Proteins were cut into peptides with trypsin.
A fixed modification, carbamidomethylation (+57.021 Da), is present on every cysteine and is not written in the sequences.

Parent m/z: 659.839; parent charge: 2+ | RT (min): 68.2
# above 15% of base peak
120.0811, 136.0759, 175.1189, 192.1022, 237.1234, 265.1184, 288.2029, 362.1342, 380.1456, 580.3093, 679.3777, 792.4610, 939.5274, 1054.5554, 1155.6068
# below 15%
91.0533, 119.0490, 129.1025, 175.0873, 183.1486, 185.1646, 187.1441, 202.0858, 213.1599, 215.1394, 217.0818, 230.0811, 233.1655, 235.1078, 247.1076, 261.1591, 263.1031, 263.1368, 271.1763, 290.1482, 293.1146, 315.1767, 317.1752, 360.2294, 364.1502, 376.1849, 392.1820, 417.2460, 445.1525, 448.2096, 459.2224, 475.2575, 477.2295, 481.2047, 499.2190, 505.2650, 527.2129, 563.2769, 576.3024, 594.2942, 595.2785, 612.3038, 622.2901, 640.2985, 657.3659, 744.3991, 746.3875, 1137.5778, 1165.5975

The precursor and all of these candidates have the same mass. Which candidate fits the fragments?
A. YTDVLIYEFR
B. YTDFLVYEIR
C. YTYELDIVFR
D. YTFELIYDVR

Result: B, YTDFLVYEIR. Matched ions (b and y): 6 for A, 13 for B, 4 for C and 4 for D.

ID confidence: 99%
Interpreted peaks: 120.0811 immonium F; 136.0759 immonium Y; 175.1189 y1+; 185.1646 LV-CO internal; 213.1599 LV internal; 217.0818 TD internal; 233.1655 FL-CO internal; 235.1078 DF-CO internal; 237.1234 a2+; 247.1076 b2-H2O+; 261.1591 FL internal; 263.1031 DF internal; 263.1368 VY internal; 265.1184 b2+; 271.1763 y2-NH3+; 288.2029 y2+; 293.1146 YE internal; 360.2294 FLV internal; 362.1342 b3-H2O+; 364.1502 TDF internal; 376.1849 DFL internal; 380.1456 b3+; 392.1820 VYE internal; 417.2460 y3+; 475.2575 DFLV internal; 499.2190 a4+; 505.2650 LVYE internal; 527.2129 b4+; 563.2769 y4-NH3+; 580.3093 y4+; 612.3038 a5+; 622.2901 b5-H2O+; 640.2985 b5+; 679.3777 y5+; 792.4610 y6+; 939.5274 y7+; 1054.5554 y8+; 1155.6068 y9+